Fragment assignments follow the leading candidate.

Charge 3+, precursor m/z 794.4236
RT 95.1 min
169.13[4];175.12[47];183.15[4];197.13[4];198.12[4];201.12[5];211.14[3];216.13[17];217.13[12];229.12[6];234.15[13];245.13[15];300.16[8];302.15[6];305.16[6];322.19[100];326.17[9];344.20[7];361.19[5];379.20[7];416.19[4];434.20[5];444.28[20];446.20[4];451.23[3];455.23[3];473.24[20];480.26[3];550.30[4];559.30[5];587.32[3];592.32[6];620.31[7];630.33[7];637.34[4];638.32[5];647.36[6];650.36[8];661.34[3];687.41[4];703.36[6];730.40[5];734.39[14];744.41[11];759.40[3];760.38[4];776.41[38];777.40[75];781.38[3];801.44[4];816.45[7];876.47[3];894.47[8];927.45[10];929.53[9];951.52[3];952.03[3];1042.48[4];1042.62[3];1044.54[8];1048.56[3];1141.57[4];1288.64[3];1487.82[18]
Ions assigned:
y2: 234.15
y4: 444.28
y5: 559.30
y6: 687.41
y7: 816.45
y8: 929.53
y9: 1042.62
y13: 1487.82
y13^2: 744.41
y17^2: 951.52
b2: 216.13
b3: 379.20
b7: 781.38
b8: 894.47
b10: 1048.56
b2-18: 198.12
b3-18: 361.19
b8-18: 876.47
b12-18^2: 661.34
internal-GPF: 302.15
internal-DPI: 326.17
internal-PGYQ: 446.20
Top hit: SKYTGPFLPGYQLLEKDPISK
Reliability: 90%
Monoisotopic mass: 2380.2678 Da
Share of listed intensity explained: 25%
Backbone bonds with an ion: 13 of 20
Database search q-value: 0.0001
Protein match: 4-hydroxyphenylpyruvate dioxygenase (A0A8R2G765)
Protein positions: 150-170
Precursor neutral mass: 2380.249 Da

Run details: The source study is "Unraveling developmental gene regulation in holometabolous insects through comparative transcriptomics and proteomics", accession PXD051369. Source organism: Bombyx mori. The sample: material: whole animal; time: pupa, day 3 post-pupation; stage: pupa. Enzyme used for proteolysis: trypsin. Precursors were fragmented using HCD; instrument: Orbitrap Exploris 480.